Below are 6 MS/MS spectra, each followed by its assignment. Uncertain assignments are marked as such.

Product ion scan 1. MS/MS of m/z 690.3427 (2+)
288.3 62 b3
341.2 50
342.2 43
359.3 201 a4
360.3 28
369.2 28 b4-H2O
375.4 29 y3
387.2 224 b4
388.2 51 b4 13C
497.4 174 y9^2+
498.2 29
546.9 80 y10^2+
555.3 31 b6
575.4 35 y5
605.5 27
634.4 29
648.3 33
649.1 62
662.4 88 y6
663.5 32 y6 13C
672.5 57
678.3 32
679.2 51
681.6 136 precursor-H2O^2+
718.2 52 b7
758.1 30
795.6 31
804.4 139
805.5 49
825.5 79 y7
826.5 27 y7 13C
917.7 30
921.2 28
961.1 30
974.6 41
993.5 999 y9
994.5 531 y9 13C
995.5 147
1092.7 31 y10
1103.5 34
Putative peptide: GN(deam)DVPAYSSLISR (95%)

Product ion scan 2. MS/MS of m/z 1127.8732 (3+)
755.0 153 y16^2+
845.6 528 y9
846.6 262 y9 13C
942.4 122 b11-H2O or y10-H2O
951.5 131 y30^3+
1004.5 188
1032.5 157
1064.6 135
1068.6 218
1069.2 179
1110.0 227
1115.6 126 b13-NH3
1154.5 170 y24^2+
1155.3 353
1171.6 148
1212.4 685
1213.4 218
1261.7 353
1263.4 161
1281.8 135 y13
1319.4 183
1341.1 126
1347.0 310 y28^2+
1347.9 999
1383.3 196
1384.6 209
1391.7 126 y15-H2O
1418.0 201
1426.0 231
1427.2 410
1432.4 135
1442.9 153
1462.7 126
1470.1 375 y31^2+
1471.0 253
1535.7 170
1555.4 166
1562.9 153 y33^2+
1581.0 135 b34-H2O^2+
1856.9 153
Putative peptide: SGLSVSSAGDVN(deam)GDGLDDLIVGAHLADPSGTNNAGK (10%) / SGLSVSSAGDVNGDGLDDLIVGAHLADPSGTNN(deam)AGK (5%) / SGLSVSSAGDVNGDGLDDLIVGAHLADPSGTN(deam)NAGK (5%) / something unlisted (80%)
These differ only in where the modification sits.

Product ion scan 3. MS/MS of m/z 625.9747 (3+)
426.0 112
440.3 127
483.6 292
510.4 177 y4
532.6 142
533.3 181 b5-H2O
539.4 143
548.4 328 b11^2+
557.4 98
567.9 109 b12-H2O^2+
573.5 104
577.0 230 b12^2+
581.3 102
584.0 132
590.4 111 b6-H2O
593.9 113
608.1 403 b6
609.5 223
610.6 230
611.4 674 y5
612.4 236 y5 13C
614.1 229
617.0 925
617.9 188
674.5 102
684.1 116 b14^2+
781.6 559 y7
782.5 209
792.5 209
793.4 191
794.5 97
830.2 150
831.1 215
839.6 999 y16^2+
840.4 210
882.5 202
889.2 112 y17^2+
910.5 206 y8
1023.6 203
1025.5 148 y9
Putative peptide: VVNHTGGN(deam)ADEGITYSIK (65%) / VVN(deam)HTGGNADEGITYSIK (20%) / something unlisted (15%)
These differ only in where the modification sits.

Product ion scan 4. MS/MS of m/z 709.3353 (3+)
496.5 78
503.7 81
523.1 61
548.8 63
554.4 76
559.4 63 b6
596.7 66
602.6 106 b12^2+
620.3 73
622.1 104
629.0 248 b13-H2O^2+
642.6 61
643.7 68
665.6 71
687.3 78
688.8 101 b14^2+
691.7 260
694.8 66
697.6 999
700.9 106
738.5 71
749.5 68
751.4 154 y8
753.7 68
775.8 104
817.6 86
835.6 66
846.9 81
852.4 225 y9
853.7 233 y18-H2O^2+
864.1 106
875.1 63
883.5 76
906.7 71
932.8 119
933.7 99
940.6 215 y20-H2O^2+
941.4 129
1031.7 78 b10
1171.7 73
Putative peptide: IDSSGVMEVIATATGN(deam)GSSSNK (40%) / IDSSGVMEVIATATGNGSSSN(deam)K (20%) / something unlisted (40%)
These differ only in where the modification sits.

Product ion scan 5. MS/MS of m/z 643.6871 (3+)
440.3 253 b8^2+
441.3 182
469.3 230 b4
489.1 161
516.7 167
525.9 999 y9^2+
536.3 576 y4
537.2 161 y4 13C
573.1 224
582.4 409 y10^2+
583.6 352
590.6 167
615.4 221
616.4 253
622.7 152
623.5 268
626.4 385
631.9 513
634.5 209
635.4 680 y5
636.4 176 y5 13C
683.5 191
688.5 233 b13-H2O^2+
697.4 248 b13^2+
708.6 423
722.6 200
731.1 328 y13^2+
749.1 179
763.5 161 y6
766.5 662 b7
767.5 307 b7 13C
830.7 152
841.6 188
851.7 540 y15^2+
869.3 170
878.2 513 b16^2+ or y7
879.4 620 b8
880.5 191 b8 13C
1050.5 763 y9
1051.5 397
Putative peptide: NLKLPSLLN(deam)GDQVDFVR (98%)

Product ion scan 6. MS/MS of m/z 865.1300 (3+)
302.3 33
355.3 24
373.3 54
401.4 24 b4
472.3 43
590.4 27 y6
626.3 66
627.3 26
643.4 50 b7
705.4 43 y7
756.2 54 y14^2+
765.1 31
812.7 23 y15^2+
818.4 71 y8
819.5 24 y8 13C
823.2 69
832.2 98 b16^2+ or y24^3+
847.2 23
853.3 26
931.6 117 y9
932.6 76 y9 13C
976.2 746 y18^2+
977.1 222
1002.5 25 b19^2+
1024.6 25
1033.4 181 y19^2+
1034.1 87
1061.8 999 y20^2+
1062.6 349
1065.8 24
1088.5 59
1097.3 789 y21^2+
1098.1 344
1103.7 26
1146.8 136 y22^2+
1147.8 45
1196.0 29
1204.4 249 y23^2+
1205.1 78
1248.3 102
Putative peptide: VSDVAGNPETLIEHSIIIDTVATAK (99%)

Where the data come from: Species listed for the study: Bathymodiolus thermophilus and Bathymodiolus azoricus. Experimental condition: material: gill tissue. Digestion of the proteins employed trypsin. The fragment scans are low resolution (about ±0.5 m/z).